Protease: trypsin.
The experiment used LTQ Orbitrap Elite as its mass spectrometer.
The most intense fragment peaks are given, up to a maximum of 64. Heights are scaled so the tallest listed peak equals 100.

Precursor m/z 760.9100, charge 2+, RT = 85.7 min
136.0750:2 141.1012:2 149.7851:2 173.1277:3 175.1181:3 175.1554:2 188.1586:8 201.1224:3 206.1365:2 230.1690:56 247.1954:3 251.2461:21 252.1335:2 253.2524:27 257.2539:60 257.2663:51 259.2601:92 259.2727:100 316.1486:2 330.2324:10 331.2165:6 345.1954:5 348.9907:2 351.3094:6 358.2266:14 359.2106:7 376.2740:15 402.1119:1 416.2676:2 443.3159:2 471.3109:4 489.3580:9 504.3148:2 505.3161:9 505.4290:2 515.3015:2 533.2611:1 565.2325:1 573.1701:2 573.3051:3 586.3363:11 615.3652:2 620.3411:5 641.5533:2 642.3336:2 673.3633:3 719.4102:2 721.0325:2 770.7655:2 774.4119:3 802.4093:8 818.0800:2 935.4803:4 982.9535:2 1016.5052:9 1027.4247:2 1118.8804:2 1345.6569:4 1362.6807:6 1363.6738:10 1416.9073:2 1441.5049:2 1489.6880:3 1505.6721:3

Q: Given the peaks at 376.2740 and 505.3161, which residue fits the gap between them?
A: Gap of 129.0421 observed, consistent with residue mass 129.0426 for glutamate (E).

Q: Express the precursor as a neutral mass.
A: From (m/z − 1.00728) × 2 we get 1519.805 Da.

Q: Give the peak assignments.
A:
y(1) +K(tmt): 376.2740
y(2) +E: 505.3161
y(3) +D: 620.3411
y(4) +V: 719.4102
y(6) +SE: 935.4803
b(1) +(tmt)-Q: 358.2266
b(2) +L: 471.3109
b(3) +D: 586.3363
b(4) +S: 673.3633
b(5) +E: 802.4093
b(7) +VD: 1016.5052
a(1): 330.2324
a(2): 443.3159
a(5): 774.4119
whole tag: 230.1690

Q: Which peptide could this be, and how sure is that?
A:
- (tmt)-QLDSEVDEK(tmt) (0.99)

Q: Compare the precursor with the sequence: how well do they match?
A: A theoretical m/z of 760.9141 puts the error at -5.3 ppm.

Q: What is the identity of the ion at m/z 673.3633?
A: What appears at m/z 673.3633 is b(4), namely the first 4 residues (QLDS), charge 1+.

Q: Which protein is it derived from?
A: Small subunit ribosomal protein S35 (MGAL_10B067318, A0A8B6GM46), residues 304 to 312.

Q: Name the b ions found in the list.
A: b1, b2, b3, b4, b5 and b7.